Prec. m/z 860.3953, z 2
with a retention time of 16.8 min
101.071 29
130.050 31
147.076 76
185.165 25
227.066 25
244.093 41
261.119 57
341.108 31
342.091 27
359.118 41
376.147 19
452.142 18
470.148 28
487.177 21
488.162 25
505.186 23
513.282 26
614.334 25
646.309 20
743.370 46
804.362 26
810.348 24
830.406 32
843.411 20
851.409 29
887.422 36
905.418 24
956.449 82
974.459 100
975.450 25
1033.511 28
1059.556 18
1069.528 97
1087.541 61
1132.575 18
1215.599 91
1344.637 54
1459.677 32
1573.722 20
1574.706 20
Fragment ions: 147.076 -> y1 +Q, 261.119 -> y2 +N, 376.147 -> y3 +D, 505.186 -> y4 +E, 513.282 -> b4, 614.334 -> b5 +T, 743.370 -> b6 +E, 830.406 -> b7 +S, 887.422 -> b8 +G, 974.459 -> b9 +S, 1087.541 -> b10 +L, 1215.599 -> b11 +Q, 1344.637 -> b12 +E, 1459.677 -> b13 +D, 1573.722 -> b14 +N, 130.050 -> y1-NH3, 244.093 -> y2-NH3, 359.118 -> y3-NH3, 487.177 -> y4-H2O, 488.162 -> y4-NH3, 956.449 -> b9-H2O, 1069.528 -> b10-H2O, 185.165 -> a2, 101.071 -> Q immonium
Call: LVYHTESGSLQEDNQ (0.99)
Calculated monoisotopic mass: 1718.7748 Da
Precursor mass error: +0.7 ppm
Share of listed intensity explained: 74%
Bonds covered: 11 of 14
Source protein: DNA-directed RNA polymerase, omega subunit (Amuc_1577, B2ULL0)
Location: 59-73
Taxon: Akkermansia muciniphila
Neutral mass: 1718.776 Da
Residues whose order the peaks leave open: L1-H4

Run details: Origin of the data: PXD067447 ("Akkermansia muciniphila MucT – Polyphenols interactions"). The sample was obtained from Akkermansia muciniphila ATCC BAA-835. The sample: strain: MucT (ATCC BAA-835); material: cells; medium: basal medium; treatment: vehicle control; time: 21 h. Proteolytic enzyme: trypsin. Setup: Orbitrap Exploris 480, HCD.